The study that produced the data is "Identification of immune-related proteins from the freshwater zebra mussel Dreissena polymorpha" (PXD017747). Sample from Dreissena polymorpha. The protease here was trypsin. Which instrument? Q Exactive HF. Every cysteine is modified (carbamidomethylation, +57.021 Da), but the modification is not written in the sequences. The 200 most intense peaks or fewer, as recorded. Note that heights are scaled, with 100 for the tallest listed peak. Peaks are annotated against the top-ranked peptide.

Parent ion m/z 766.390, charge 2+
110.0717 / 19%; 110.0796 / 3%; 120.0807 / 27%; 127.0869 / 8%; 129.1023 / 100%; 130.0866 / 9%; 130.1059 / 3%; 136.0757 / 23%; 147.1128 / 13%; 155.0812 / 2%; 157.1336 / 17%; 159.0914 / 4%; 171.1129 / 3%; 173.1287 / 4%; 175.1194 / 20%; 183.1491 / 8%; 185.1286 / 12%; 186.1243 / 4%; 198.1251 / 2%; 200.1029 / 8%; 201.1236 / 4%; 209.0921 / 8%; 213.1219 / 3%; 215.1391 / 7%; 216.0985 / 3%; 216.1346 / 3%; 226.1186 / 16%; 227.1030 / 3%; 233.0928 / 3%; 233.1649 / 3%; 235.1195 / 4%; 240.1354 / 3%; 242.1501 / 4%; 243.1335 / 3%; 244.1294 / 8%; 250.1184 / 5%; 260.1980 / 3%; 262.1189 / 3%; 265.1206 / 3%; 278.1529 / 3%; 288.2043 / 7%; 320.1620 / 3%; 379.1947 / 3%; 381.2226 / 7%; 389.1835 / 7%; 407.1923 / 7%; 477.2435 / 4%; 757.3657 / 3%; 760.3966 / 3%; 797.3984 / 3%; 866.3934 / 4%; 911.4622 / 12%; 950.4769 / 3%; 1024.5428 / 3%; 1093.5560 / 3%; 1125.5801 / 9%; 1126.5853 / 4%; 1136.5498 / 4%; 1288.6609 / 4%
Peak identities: {"147.11": "y1", "260.20": "y2", "911.46": "y7", "1024.54": "y8", "1288.66": "y10", "244.13": "b2", "407.19": "b3", "129.10": "y1-H2O", "130.09": "y1-NH3", "226.12": "b2-H2O", "227.10": "b2-NH3", "389.18": "b3-H2O", "216.13": "a2", "379.19": "a3", "120.08": "immonium F", "136.08": "immonium Y", "130.11": "y1-H2O 13C"}
Interpretation: DKYTINEFNFIK
Confidence: confident, 99%
Other candidates: none found
PTMs: none | Molecular formula: C72H106N16O21 | Monoisotopic mass: 1530.7718 Da | Species: Dreissena polymorpha